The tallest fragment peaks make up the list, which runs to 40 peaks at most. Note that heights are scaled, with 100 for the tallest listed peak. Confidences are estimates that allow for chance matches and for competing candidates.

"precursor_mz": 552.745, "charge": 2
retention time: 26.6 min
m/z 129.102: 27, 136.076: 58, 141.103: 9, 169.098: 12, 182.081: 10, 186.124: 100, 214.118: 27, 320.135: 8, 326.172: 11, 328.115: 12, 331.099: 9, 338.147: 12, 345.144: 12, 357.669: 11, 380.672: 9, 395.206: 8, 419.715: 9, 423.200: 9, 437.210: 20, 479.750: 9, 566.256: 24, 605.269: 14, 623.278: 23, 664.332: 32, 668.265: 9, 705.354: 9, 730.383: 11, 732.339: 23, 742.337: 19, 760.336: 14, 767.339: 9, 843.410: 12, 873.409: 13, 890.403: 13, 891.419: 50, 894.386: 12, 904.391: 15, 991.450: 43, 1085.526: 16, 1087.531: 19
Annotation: 182.081 = y1 +Y | 345.144 = y2 +Y | 668.265 = y5 +DAH | 767.339 = y6 +V | 904.391 = y7 +H | 338.147 = b3 +EAH | 437.210 = b4 +V | 623.278 = b6 +DA | 760.336 = b7 +H | 380.672 = b7^2 | 320.135 = b3-18 | 605.269 = b6-18 | 732.339 = a7 | 423.200 = internal AHVD | 136.076 = Y immonium
Shortlist:
  EAHVDAHYY	confident, 99%
PTMs: none
Explained intensity: 32%
Bond coverage: 6 of 8
Source protein: Adenosine kinase (ADK, P55263)
Location: 122-130
Protein's organism: Homo sapiens
Observed mass: 1103.475 Da
Order not fixed by the main ion series: E1-A2, D5-A6

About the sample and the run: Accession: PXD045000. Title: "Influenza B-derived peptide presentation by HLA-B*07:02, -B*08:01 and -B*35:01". Sampled organism(s): Homo sapiens. The sample: strain: C1R.B*35:01; material: B-lymphoblastoid cells; genotype: transfected with HLA-B*35:01; treatment: uninfected; extract: HLA class I peptides immunopurified with W6/32 antibody; fraction: pool 1. Enzyme: none (no digestion step). The mass spectrometer was Q Exactive.